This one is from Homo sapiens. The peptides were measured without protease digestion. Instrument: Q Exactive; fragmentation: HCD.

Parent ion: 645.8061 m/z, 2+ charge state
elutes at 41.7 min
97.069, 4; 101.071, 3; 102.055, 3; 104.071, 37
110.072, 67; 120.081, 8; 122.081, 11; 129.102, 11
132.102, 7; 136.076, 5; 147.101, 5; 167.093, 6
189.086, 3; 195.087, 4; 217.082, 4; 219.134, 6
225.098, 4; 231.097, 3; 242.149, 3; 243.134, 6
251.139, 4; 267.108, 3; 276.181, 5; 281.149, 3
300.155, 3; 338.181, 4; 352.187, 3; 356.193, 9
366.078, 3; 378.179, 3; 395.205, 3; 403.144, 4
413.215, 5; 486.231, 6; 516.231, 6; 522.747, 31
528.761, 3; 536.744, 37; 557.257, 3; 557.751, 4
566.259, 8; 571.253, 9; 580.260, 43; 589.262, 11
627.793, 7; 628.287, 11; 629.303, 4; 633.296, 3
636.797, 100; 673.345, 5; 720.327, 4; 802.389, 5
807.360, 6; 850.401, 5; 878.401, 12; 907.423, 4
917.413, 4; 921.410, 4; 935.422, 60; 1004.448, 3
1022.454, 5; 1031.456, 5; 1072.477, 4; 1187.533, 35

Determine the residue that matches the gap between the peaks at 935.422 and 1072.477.
The distance between the peaks is 137.055, which fits the residue mass of histidine (H), 137.059.

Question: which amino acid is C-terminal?
Leucine or isoleucine (L/I)

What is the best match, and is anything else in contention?
REAEFSSAGHSL
Confidence in the match: 99%
Other candidates: nothing close

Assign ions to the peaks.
{"102.055": "imm(E)", "110.072": "imm(H)", "120.081": "imm(F)", "132.102": "y1+", "167.093": "internal GH-CO", "195.087": "internal GH", "219.134": "y2+", "225.098": "internal HS", "338.181": "y3-H2O+", "356.193": "y3+", "395.205": "y4-H2O+", "413.215": "y4+", "486.231": "b4+", "536.744": "b10++", "571.253": "b11-H2O++", "580.260": "b11++", "633.296": "b5+", "636.797": "precursor-H2O++", "720.327": "b6+", "807.360": "b7+", "850.401": "a8+", "878.401": "b8+", "907.423": "a9+", "917.413": "b9-H2O+", "935.422": "b9+", "1072.477": "b10+"}

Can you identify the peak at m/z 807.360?
The signal at m/z 807.360 corresponds to b7+, namely the first 7 residues (REAEFSS), charge 1+.